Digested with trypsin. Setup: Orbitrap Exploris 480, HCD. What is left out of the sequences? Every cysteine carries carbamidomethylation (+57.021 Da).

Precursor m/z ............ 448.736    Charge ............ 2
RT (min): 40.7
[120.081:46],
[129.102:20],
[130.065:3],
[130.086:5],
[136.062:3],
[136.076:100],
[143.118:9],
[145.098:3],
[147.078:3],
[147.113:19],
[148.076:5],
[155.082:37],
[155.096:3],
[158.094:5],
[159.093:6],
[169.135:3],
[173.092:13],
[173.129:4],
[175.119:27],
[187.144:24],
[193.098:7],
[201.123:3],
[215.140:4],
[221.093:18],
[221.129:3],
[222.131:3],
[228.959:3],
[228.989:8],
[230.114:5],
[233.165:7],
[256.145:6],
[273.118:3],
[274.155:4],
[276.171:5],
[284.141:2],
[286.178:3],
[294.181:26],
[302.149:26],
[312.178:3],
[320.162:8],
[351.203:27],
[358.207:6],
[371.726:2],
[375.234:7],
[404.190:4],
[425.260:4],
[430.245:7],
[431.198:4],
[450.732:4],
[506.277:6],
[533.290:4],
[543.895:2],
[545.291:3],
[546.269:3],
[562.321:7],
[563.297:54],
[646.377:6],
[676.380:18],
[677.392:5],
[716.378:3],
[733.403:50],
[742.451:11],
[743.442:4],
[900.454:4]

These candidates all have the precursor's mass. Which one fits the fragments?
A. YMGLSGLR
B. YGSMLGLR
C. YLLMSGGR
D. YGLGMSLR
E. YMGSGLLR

D, sequence YGLGMSLR.

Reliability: 99%
Explained peaks: imm(Y) = 136.076 | y5 = 563.297 | y7 = 733.403 | y1 = 175.119 | y6 = 676.380 | b2 = 221.093 | a2 = 193.098 | y3 = 375.234 | y3-NH3 = 358.207 | y4 = 506.277 | y1-NH3 = 158.094 | internal SL-CO = 173.129 | y7-NH3 = 716.378 | internal SL = 201.123 | y5-H2O = 545.291 | y5-NH3 = 546.269